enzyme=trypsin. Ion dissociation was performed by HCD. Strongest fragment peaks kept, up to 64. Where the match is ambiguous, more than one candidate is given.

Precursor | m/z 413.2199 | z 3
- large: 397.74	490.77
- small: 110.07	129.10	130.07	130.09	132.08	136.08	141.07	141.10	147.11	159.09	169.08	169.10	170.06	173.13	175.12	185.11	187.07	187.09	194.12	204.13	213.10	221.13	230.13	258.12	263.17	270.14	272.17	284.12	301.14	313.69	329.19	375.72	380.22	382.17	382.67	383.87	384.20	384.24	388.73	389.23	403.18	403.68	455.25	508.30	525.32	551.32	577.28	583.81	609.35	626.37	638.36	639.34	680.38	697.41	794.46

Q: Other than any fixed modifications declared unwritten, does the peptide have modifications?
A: No, none to report.

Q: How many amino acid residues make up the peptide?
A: It has 11 residues.

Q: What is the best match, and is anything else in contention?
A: AWADPATPRPR [secure]

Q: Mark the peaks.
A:
- 141.10: internal PA-CO
- 159.09: imm(W)
- 169.10: internal PA
- 175.12: y1+
- 187.07: internal AD
- 230.13: a2+
- 258.12: b2+
- 263.17: y4++
- 270.14: internal PAT
- 272.17: y2+
- 284.12: internal ADP
- 313.69: y5++
- 388.73: y7-H2O++
- 389.23: y7-NH3++
- 397.74: y7++
- 455.25: y8++
- 490.77: y9++
- 508.30: y4-NH3+
- 525.32: y4+
- 583.81: y10++
- 609.35: y5-NH3+
- 626.37: y5+
- 680.38: y6-NH3+
- 697.41: y6+
- 794.46: y7+

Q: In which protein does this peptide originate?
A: Tuberoinfundibular peptide of 39 residues (PTH2, Q96A98), residues 50 to 60.